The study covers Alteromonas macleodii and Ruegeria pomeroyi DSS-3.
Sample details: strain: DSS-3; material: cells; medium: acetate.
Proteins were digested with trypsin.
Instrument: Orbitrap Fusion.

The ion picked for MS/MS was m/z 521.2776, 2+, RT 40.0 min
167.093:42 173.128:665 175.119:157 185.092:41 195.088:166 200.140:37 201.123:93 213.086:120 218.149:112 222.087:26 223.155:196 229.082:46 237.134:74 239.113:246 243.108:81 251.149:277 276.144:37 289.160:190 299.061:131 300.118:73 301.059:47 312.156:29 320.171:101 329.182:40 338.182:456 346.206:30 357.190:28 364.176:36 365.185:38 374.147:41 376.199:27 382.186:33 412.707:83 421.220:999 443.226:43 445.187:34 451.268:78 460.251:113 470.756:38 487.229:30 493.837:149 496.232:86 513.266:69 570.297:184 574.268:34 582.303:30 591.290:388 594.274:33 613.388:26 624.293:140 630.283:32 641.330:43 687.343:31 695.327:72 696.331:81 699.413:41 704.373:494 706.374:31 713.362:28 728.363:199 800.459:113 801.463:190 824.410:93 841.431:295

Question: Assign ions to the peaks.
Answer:
173.13	a_2
200.14	y_2-H2O
201.12	b_2
218.15	y_2
223.16	internal HL-CO
237.13	internal VH
243.11	internal NQ
251.15	internal HL
320.17	b_3-H2O
329.18	y_3-NH3
338.18	b_3
346.21	y_3
374.15	internal MNQ
412.71	b_7++
421.22	y_7++
443.23	y_4-NH3
445.19	internal MNQA
451.27	b_4
460.25	y_4
470.76	y_8++
487.23	internal LMNQ
496.23	internal HLMN
574.27	y_5-NH3
582.30	b_5
591.29	y_5
687.34	y_6-NH3
704.37	y_6
824.41	b_7
841.43	y_7

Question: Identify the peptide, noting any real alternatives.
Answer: TVHLMNQAK 0.99